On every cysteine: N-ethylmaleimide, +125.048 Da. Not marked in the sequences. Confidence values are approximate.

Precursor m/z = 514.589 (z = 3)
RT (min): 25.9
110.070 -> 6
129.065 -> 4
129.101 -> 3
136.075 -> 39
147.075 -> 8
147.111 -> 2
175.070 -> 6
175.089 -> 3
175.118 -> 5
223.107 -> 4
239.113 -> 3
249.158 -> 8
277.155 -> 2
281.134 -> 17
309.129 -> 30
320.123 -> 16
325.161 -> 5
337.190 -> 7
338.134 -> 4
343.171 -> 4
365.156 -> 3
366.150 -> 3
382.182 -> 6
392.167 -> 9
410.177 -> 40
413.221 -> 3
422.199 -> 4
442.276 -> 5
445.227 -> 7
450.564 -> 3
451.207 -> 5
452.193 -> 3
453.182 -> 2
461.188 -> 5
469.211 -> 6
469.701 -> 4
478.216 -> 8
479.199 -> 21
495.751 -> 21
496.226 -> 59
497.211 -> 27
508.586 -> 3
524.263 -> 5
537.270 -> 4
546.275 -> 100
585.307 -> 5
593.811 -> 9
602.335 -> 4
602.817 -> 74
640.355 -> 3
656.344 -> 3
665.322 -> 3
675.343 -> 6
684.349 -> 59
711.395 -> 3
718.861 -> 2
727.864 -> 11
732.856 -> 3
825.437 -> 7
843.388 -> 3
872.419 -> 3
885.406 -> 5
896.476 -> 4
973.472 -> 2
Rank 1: SSYLTTSEAPSSRR - almost certain
Calculated monoisotopic mass: 1540.7481 Da; Share of listed intensity explained: 55%; Cleavages seen: 9 of 13; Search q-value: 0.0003; Order not shown by the fragments: S7-E8, P10-R13
Fragment ions:
| m/z | ion |
|---|---|
| 546.28 | y10 2+ |
| 602.82 | y11 2+ |
| 684.35 | y12 2+ |
| 136.08 | immonium Y |
| 495.75 | y9 2+ |
| 320.12 | b3-H2O |
| 727.86 | y13 2+ |
| 593.81 | y11-H2O 2+ |
| 249.16 | YL-CO internal |
| 147.08 | a2 |
| 337.19 | y6 2+ |
| 445.23 | y8 2+ |
| 675.34 | y12-H2O 2+ |
| 175.07 | b2 |
| 175.12 | y1 |
| 585.31 | y5-NH3 |
| 338.13 | b3 |
| 537.27 | y10-H2O 2+ |
| 602.34 | y5 |
| 872.42 | y8-NH3 |
| 508.59 | p-H2O 3+ |
| 656.34 | y6-NH3 |
| 718.86 | y13-H2O 2+ |
| 277.16 | YL internal |
| 973.47 | y9-NH3 |

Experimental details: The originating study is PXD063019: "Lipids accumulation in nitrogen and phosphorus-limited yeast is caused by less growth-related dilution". Organisms in this study: Yarrowia lipolytica and Rhodotorula toruloides. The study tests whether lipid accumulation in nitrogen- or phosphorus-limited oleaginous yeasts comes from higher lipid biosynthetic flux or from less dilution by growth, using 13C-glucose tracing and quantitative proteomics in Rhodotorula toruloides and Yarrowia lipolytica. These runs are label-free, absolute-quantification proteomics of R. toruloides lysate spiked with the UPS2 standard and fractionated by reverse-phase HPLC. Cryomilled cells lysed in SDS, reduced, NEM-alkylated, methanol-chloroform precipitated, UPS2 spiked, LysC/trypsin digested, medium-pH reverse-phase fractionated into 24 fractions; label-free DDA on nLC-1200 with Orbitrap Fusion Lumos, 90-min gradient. Conditions of this sample: strain: IFO0880; material: cells; method: label-free data-dependent acquisition, Orbitrap Fusion Lumos. Protein cleavage by trypsin. Peptides were fragmented with HCD.